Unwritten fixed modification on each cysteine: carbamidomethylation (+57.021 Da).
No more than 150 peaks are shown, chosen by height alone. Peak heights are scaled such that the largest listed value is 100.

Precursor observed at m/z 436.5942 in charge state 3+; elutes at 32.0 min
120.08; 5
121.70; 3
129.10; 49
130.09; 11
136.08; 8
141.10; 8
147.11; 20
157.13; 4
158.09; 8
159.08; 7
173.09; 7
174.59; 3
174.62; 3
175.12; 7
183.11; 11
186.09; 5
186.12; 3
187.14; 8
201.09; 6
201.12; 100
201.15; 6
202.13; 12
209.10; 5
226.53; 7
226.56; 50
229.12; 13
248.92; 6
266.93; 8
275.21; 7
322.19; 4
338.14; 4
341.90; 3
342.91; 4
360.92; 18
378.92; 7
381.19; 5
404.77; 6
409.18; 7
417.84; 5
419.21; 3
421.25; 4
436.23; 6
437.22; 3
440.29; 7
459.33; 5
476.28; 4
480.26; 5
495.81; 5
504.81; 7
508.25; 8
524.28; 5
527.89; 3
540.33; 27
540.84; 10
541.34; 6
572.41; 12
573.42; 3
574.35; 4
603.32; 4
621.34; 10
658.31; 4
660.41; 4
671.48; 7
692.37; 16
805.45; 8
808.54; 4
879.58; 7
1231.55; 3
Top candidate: DLAEAHVLAIKK (confidence 99%)
Modifications: none | Chemical formula: C59H102N16O17 | Theoretical neutral mass: 1306.7609 Da | Precursor mass error: -0.1 ppm | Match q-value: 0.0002 | Neutral mass: 1306.761 Da | Residues the ladder does not order: D1-L2, A9-I10
What each peak is: [(201.12, "a2"), (129.10, "y1-H2O"), (540.33, "y10²⁺"), (147.11, "y1"), (229.12, "b2"), (202.13, "a2 iso1"), (572.41, "y5"), (130.09, "y1-NH3"), (540.84, "y10²⁺ iso1"), (879.58, "y8"), (409.18, "internal AEAH"), (504.81, "y9²⁺"), (671.48, "y6"), (275.21, "y2"), (440.29, "y8²⁺"), (541.34, "y10²⁺ iso2"), (404.77, "y7²⁺"), (495.81, "y9-H2O²⁺"), (459.33, "y4"), (338.14, "internal EAH"), (421.25, "internal AHVL"), (808.54, "y7"), (437.22, "internal EAHV")]

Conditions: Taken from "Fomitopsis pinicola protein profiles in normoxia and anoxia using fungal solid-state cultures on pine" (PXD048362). Sample source (organism): Fomitopsis pinicola. Digest: trypsin. Instrument of acquisition: Orbitrap Exploris 480.